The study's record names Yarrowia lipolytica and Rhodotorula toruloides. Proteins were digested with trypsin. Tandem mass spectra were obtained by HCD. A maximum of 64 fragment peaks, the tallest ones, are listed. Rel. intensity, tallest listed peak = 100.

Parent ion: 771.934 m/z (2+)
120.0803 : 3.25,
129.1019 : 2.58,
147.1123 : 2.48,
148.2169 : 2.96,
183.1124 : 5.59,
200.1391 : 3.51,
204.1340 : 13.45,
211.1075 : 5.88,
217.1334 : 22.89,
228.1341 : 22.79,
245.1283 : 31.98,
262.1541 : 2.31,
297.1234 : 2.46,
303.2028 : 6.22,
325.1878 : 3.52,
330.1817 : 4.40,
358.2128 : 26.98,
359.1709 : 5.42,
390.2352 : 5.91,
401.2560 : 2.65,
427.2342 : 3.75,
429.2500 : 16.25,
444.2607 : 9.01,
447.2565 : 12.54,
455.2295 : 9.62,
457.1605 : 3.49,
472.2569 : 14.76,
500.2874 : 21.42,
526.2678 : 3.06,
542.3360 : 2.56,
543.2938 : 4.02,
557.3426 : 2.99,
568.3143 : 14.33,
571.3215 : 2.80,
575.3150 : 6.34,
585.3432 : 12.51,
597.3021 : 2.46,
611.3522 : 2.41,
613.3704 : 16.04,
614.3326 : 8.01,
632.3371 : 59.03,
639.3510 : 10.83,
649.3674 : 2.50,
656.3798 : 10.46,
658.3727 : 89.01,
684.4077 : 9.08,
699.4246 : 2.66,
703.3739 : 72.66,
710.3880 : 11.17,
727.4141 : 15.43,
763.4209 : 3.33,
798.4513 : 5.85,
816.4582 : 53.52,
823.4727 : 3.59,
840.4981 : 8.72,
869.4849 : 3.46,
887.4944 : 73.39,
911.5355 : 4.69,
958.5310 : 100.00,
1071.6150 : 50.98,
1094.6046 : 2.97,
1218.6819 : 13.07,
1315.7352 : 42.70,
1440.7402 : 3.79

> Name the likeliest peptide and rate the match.
#1 LNPFLAAIAGQGSVGK, probability 0.98

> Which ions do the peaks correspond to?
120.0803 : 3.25 imm F,
129.1019 : 2.58 y1-H2O,
147.1123 : 2.48 y1,
148.2169 : 2.96 ?,
183.1124 : 5.59 ?,
200.1391 : 3.51 a2,
204.1340 : 13.45 y2,
211.1075 : 5.88 b2-NH3,
217.1334 : 22.89 internal PF-CO,
228.1341 : 22.79 b2,
245.1283 : 31.98 internal PF,
262.1541 : 2.31 ?,
297.1234 : 2.46 ?,
303.2028 : 6.22 y3,
325.1878 : 3.52 b3,
330.1817 : 4.40 ?,
358.2128 : 26.98 internal PFL,
359.1709 : 5.42 internal NPF,
390.2352 : 5.91 y4,
401.2560 : 2.65 ?,
427.2342 : 3.75 ?,
429.2500 : 16.25 y5-H2O,
444.2607 : 9.01 a4,
447.2565 : 12.54 y5,
455.2295 : 9.62 b4-NH3,
457.1605 : 3.49 ?,
472.2569 : 14.76 b4,
500.2874 : 21.42 internal PFLAA,
526.2678 : 3.06 ?,
542.3360 : 2.56 ?,
543.2938 : 4.02 ?,
557.3426 : 2.99 a5,
568.3143 : 14.33 b5-NH3,
571.3215 : 2.80 ?,
575.3150 : 6.34 y6,
585.3432 : 12.51 b5,
597.3021 : 2.46 ?,
611.3522 : 2.41 ?,
613.3704 : 16.04 internal PFLAAI,
614.3326 : 8.01 ?,
632.3371 : 59.03 y7,
639.3510 : 10.83 b6-NH3,
649.3674 : 2.50 y14-H2O++,
656.3798 : 10.46 b6,
658.3727 : 89.01 y14++,
684.4077 : 9.08 ?,
699.4246 : 2.66 ?,
703.3739 : 72.66 y8,
710.3880 : 11.17 b7-NH3,
727.4141 : 15.43 b7,
763.4209 : 3.33 prec-NH3++,
798.4513 : 5.85 y9-H2O,
816.4582 : 53.52 y9,
823.4727 : 3.59 b8-NH3,
840.4981 : 8.72 b8,
869.4849 : 3.46 y10-H2O,
887.4944 : 73.39 y10,
911.5355 : 4.69 b9,
958.5310 : 100.00 y11,
1071.6150 : 50.98 y12,
1094.6046 : 2.97 ?,
1218.6819 : 13.07 y13,
1315.7352 : 42.70 y14,
1440.7402 : 3.79 ?

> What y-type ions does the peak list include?
y1, y2, y3, y4, y5, y6, y7, y8, y9, y10, y11, y12, y13 and y14.

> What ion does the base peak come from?
The m/z 958.5310 peak is y11, meaning the last 11 residues (AAIAGQGSVGK), charge 1+.

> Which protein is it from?
Mitochondrial import inner membrane translocase subunit TIM14 (RHTO0S_03e01684g, A0A061ALJ9, Rhodotorula toruloides), residues 32 to 47 (other genes whose proteins hold it: 1).

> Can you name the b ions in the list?
b2, b3, b4, b5, b6, b7, b8 and b9.